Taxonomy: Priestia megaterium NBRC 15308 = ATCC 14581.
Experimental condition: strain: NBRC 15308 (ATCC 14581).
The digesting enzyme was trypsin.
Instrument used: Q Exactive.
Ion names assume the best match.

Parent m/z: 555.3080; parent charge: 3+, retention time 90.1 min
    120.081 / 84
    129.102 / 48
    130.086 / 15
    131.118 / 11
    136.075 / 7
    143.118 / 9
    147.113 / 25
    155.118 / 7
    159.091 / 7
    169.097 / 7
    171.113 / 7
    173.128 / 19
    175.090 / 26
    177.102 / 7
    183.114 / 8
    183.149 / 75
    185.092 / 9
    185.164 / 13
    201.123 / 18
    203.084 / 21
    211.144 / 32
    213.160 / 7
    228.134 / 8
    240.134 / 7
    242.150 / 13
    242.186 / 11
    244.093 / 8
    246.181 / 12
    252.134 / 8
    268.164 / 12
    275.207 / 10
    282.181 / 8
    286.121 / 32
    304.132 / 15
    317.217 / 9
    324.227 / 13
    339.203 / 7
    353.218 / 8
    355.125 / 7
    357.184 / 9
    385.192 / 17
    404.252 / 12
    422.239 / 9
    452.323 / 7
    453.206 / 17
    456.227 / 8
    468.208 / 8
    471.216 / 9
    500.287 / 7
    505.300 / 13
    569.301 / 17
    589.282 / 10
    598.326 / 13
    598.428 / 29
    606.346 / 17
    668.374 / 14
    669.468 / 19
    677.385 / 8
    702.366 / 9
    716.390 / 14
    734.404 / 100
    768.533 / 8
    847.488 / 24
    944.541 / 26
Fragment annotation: 120.081 = Imm-F | 129.102 = y(1)-H2O | 130.086 = y(1)-NH3 | 143.118 = int IG-CO | 147.113 = y(1) | 171.113 = int IG | 173.128 = int TV-CO | 175.090 = a(2) | 183.114 = int TV-H2O | 183.149 = int PL-CO | 185.164 = int VI-CO | 201.123 = int TV | 203.084 = b(2) | 211.144 = int PL | 213.160 = int VI | 242.150 = int LGA | 246.181 = y(2) | 268.164 = int PLG | 286.121 = b(3)-H2O | 304.132 = b(3) | 317.217 = y(3) | 339.203 = int PLGA | 385.192 = b(4)-H2O | 404.252 = y(4) | 505.300 = y(5) | 606.346 = y(6) | 677.385 = y(7) | 702.366 = b(7)-H2O | 716.390 = y(8)-H2O | 734.404 = y(8) | 847.488 = y(9) | 944.541 = y(10)
First choice: VCTVIGFPLGATTSAVK 99%
Modified residues: none | Monoisotopic mass: 1662.9015 Da | Error: +0.4 ppm | Matched intensity: 70% | Bonds covered: 12 of 16 | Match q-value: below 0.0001 | Order taken from the database: V1-C2, V4-F7